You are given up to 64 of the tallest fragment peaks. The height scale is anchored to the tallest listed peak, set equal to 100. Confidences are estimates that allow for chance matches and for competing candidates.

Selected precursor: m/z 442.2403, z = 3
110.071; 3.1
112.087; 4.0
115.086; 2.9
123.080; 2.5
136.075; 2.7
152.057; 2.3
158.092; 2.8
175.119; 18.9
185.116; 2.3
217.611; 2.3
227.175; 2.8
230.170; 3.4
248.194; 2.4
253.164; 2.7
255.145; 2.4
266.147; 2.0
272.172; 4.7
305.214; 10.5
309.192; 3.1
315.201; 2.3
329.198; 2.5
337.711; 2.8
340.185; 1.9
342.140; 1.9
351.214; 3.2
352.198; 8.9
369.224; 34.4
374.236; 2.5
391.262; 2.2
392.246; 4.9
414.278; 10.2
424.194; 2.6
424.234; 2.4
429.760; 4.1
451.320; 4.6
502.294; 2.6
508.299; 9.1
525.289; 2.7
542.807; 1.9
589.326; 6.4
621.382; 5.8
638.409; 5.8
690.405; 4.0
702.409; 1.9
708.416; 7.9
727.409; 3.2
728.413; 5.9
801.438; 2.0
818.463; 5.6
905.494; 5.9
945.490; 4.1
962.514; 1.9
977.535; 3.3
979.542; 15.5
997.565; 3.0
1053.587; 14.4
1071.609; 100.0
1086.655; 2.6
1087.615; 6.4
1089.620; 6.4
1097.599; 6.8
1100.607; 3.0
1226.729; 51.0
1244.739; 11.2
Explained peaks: 369.22 -> y(3); 175.12 -> y(1); 305.21 -> tag ion; 508.30 -> y(4)-NH3; 352.20 -> y(3)-NH3; 589.33 -> b(3)-H3PO4; 621.38 -> y(5)-NH3; 638.41 -> y(5); 392.25 -> b(1); 272.17 -> y(2); 429.76 -> b(5)-H3PO4(2+); 112.09 -> imm R-NH3; 351.21 -> y(3)-H2O; 158.09 -> y(1)-NH3; 502.29 -> b(2)-H2O; 255.15 -> y(2)-NH3; 185.12 -> y(3)(2+); 702.41 -> b(4)-H3PO4
Assignment: (tmtpro)-SQS(ph)LRPPR
Match confidence: 50%
Other candidates: (tmtpro)-S(ph)QSLRPPR 45%
Same sequence; the site is what is uncertain.
Protein match: Splicing factor Cactin (Cactin, Q9CS00); Protein positions: 94-101; Species: Mus musculus; Neutral mass: 1323.699 Da

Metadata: Taxon: Mus musculus. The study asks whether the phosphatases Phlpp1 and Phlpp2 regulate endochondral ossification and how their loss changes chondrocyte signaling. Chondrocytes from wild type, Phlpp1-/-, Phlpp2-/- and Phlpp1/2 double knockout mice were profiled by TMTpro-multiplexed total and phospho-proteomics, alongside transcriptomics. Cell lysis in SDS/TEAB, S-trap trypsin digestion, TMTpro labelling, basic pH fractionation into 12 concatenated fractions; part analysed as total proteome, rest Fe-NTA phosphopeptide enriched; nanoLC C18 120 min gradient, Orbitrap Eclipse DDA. Recorded for this sample: material: chondrocytes; extract: phosphopeptide enriched (Fe-NTA); fraction: 05. enzyme=trypsin.